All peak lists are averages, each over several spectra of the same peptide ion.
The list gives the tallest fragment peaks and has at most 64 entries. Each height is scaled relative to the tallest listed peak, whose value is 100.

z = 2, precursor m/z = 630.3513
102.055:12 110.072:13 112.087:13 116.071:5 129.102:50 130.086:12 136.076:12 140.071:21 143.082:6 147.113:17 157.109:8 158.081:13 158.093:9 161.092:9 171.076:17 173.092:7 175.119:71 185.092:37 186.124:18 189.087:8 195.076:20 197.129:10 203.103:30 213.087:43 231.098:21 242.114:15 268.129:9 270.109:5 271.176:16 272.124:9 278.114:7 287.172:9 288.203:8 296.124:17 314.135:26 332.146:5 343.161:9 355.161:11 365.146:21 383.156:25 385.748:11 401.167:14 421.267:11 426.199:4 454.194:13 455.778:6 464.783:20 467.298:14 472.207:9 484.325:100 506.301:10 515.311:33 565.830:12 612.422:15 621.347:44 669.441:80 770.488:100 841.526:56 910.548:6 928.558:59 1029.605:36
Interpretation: ETTSATGKPVLR
Posterior probability: 0.99
Formula: C53H94N16O19
Monoisotopic mass: 1258.6881 Da
Explained intensity: 73%
Protein: Uncharacterized lipoprotein YdcL (ydcL, P64451)
Protein positions: 43-54
Protein's organism: Escherichia coli
Residues whose order the peaks leave open: P9-V10
Interpreted peaks: 770.488 = y7; 484.325 = y4; 669.441 = y6; 175.119 = y1; 928.558 = y9; 841.526 = y8; 621.347 = parent-H2O++; 213.087 = b2-H2O; 1029.605 = y10; 515.311 = y10++; 203.103 = a2; 314.135 = b3-H2O; 231.098 = b2; 464.783 = y9++; 186.124 = internal GK; 171.076 = internal TS-H2O; 271.176 = y2-NH3; 612.422 = y5; 401.167 = b4-H2O; 467.298 = y4-NH3; 112.087 = imm. R-NH3; 565.830 = y11++; 102.055 = a1; 421.267 = y8++; 385.748 = y7++; 506.301 = y10-H2O++; 197.129 = internal PV; 158.093 = y1-NH3; 287.172 = internal TGK; 472.207 = b5-H2O; 161.092 = internal TS-CO; 288.203 = y2; 189.087 = internal TS; 157.109 = y1-H2O; 173.092 = internal AT; 910.548 = y9-H2O; 455.778 = y9-H2O++; 332.146 = b3

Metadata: The sample was obtained from Escherichia coli. Fragment ions were generated by HCD.